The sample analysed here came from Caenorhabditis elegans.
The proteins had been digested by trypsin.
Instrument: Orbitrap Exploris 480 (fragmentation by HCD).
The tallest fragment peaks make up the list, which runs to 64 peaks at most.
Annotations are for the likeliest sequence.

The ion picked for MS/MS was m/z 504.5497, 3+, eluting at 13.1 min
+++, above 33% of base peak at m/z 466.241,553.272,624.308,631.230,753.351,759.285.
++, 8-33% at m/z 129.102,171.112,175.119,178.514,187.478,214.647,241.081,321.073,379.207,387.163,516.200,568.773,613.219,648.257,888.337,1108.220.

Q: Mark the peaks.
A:
- y1, 175.119
- y3, 379.207
- y4, 466.241
- y5, 553.272
- y6, 624.308
- y7, 753.351
- b3, 387.163
- b4, 516.200
- b5, 631.230
- b6, 759.285
- b7, 888.337
- b5-H2O, 613.219

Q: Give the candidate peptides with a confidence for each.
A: {"RDDEDQEASSGFR": 0.99}

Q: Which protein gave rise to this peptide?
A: Spindle apparatus protein lin-5 (lin-5, P45970), residues 155 to 167.

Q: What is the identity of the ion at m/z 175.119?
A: The identity of the m/z 175.119 peak is y1: the last residue (R), charge 1+.

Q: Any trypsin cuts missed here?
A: Missed cleavages: 1; C-terminal to R1.